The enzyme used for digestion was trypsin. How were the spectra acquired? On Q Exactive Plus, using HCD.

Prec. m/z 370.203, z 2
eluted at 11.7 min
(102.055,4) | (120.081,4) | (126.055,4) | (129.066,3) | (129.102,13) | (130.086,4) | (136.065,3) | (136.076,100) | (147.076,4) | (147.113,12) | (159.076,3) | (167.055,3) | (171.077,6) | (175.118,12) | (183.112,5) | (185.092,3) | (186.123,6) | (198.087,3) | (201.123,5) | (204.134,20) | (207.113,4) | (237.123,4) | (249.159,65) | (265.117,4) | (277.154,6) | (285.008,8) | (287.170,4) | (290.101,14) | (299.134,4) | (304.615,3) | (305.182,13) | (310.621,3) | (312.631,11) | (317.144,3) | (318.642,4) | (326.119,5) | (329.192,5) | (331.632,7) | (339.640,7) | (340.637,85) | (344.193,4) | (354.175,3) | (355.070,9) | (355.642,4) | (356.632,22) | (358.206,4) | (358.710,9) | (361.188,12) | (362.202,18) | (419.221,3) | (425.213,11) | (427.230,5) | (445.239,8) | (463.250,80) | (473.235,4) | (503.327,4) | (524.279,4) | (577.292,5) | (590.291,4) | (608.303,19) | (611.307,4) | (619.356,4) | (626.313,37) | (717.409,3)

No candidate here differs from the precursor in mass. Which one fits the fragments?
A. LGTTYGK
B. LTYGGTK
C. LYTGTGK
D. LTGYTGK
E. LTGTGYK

Answer: C
Looking at matched b and y ions, we get 3 for A, 4 for B, 7 for C, 4 for D and 2 for E.

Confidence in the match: 99%
What each peak is: {"129.10": "y1-H2O", "130.09": "y1-NH3", "136.08": "imm Y", "147.11": "y1", "159.08": "internal TG", "186.12": "y2-H2O", "204.13": "y2", "237.12": "internal YT-CO", "249.16": "a2", "265.12": "internal YT", "277.15": "b2", "287.17": "y3-H2O", "305.18": "y3", "317.14": "internal TGTG", "344.19": "y4-H2O", "362.20": "y4", "445.24": "y5-H2O", "463.25": "y5", "608.30": "y6-H2O", "626.31": "y6"}